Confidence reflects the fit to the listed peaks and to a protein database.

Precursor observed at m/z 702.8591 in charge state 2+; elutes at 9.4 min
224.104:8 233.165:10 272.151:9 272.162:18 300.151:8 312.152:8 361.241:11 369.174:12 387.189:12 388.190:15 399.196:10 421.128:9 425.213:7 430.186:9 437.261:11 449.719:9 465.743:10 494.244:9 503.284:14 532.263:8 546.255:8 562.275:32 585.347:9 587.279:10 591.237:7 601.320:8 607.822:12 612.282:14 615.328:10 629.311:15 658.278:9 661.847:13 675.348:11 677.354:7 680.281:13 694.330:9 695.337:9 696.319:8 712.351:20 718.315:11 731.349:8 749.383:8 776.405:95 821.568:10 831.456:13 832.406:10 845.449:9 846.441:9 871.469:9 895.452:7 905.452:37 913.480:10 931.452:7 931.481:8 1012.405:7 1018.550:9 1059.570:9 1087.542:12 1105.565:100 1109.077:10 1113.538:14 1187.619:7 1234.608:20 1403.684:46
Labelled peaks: 272.162 [a(2)+], 300.151 [b(2)+], 369.174 [b(3)-H2O+], 387.189 [b(3)+], 562.275 [y(5)+], 601.320 [a(5)+], 629.311 [b(5)+], 712.351 [b(6)-H2O+], 776.405 [y(7)+], 905.452 [y(8)+], 1018.550 [y(9)+], 1087.542 [y(10)-H2O+], 1105.565 [y(10)+], 1234.608 [y(11)+]
Proposed sequence: [Carbamidomethyl]-LESLETLSAEQK
Conf.: 70%

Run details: The sample analysed here came from Mus musculus. Recorded for this sample: method: nanoLC-MS/MS, timsTOF Pro. Enzyme used for proteolysis: trypsin.